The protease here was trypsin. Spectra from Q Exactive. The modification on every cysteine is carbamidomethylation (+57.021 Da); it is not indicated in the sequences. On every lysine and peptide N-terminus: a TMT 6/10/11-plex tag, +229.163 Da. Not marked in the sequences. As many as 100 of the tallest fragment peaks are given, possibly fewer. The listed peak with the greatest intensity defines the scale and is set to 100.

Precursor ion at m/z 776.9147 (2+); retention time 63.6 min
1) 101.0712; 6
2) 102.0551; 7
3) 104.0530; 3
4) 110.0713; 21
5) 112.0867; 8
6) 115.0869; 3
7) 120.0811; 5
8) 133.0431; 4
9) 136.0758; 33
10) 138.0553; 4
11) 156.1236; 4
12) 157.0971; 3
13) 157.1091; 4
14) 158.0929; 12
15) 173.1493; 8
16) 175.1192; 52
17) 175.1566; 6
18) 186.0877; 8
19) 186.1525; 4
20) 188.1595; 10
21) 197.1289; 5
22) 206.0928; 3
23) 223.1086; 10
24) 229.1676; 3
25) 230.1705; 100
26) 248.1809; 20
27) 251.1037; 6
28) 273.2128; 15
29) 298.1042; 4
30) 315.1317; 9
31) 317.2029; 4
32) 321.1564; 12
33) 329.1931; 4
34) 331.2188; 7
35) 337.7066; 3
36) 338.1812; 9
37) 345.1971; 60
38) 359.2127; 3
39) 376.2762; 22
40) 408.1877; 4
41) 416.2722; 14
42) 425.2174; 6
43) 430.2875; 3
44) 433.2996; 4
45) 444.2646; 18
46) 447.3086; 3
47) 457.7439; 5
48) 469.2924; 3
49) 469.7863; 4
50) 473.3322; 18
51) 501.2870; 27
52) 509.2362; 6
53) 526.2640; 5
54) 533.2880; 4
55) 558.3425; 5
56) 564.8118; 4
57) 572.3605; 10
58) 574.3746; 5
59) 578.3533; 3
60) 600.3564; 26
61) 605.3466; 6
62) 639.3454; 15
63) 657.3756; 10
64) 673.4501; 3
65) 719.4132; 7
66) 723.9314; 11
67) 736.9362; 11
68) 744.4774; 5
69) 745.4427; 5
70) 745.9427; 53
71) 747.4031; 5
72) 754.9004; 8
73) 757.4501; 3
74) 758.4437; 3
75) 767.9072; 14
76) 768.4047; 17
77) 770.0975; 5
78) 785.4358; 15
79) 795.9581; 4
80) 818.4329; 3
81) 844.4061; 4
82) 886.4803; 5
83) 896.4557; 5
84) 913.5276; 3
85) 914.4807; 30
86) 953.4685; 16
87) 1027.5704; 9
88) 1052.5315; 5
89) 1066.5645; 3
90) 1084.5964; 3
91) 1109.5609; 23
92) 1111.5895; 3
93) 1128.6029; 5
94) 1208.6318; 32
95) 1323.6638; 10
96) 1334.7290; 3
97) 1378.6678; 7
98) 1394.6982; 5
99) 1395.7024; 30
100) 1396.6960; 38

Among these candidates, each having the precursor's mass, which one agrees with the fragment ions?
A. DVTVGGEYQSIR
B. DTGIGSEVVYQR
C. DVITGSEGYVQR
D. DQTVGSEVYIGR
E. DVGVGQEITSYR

Answer: E
Totals of matched b and y ions: 5 for A, 3 for B, 5 for C, 3 for D and 19 for E.

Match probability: 99%
Fragment ions: 101.0712 Q immonium; 102.0551 E immonium; 112.0867 R-NH3 immonium; 136.0758 Y immonium; 157.0971 VG internal; 157.1091 y1-H2O; 158.0929 y1-NH3; 175.1192 y1; 186.0877 GQ internal; 223.1086 SY-CO internal; 230.1705 cleaved tag; 251.1037 SY internal; 315.1317 GQE internal; 317.2029 a1; 321.1564 y2-NH3; 338.1812 y2; 345.1971 b1; 408.1877 y3-NH3; 416.2722 a2; 425.2174 y3; 444.2646 b2; 501.2870 b3; 509.2362 y4-NH3; 526.2640 y4; 572.3605 a4; 600.3564 b4; 639.3454 y5; 657.3756 b5; 767.9072 p-H2O++; 768.4047 p-NH3++; 785.4358 b6; 886.4803 a7; 896.4557 y7; 914.4807 b7; 953.4685 y8; 1027.5704 b8; 1052.5315 y9; 1109.5609 y10; 1111.5895 b9-NH3; 1128.6029 b9; 1208.6318 y11